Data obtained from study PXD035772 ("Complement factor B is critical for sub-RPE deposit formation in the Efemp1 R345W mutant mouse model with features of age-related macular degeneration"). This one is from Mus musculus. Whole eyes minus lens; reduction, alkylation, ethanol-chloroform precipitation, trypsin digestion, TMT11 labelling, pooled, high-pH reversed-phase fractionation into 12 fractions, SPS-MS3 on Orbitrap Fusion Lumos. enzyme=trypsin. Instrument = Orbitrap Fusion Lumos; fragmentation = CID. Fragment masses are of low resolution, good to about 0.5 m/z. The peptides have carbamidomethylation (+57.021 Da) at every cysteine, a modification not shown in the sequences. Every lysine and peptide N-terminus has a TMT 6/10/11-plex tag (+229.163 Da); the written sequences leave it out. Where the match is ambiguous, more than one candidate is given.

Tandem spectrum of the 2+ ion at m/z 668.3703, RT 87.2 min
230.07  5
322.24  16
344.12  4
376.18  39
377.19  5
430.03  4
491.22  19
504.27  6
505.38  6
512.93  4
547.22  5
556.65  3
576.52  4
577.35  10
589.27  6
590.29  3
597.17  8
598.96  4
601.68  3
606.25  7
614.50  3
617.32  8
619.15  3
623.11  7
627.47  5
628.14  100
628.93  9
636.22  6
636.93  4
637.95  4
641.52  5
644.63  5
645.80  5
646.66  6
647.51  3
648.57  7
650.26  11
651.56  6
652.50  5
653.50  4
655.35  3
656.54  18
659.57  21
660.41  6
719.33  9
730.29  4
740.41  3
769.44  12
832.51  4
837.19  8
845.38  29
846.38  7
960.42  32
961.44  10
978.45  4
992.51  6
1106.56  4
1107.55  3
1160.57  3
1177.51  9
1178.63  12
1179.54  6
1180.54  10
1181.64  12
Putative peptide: NCILDDK
Reliability: 99%
Also possible: none
Elemental formula: C51[13C]8H100N12[15N]2O18S
Monoisotopic mass: 1334.7270 Da
From protein: Intermembrane lipid transfer protein VPS13A (Vps13a, Q5H8C4)
Organism: Mus musculus
Residues the ladder does not order: none
Peak annotations:
376.18 → y1+
491.22 → y2+
606.25 → y3+
719.33 → y4+
832.51 → y5+
992.51 → y6+
344.12 → b1+
504.27 → b2+
617.32 → b3+
730.29 → b4+
845.38 → b5+
960.42 → b6+
659.57 → precursor-H2O++
377.19 → y1+ isotope
846.38 → b5+ isotope
961.44 → b6+ isotope